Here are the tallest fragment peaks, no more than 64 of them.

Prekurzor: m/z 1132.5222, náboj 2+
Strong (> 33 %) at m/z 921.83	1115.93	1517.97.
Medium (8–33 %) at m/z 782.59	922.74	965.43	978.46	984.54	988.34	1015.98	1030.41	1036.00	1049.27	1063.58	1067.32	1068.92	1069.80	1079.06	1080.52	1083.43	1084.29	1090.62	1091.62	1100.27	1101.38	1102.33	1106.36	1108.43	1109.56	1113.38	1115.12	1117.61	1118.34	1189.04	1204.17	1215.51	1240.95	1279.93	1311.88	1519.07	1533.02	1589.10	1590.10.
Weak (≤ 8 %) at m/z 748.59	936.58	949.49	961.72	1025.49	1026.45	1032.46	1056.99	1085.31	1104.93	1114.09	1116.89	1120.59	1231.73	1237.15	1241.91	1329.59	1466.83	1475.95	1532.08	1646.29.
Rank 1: VNEEFNGSM(ox)TATNAFELAFR
Posterior probability: 90%
Mods: oxidation on M9; Theoretical neutral mass: 2263.0215 Da; Precursor error: +3.7 ppm; Explained intensity: 4%; Backbone bonds with an ion: 2 of 19; Precursor neutral mass: 2263.030 Da; Residues whose order the peaks leave open: V1-E3, E4-A14, F15-R20
Annotation: y6 782.59, y8-H2O 949.49, y17++ 961.72, b10-NH3 1108.43

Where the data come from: Organism(s): Selaginella moellendorffii. Sample conditions: run type: fraction series; material: green tissue; extract: native protein extract, size exclusion chromatography; fraction: SEC fraction 05. Proteins were digested with trypsin. Spectra were acquired on Orbitrap Fusion Lumos. Fragment m/z values are accurate only to about 0.5.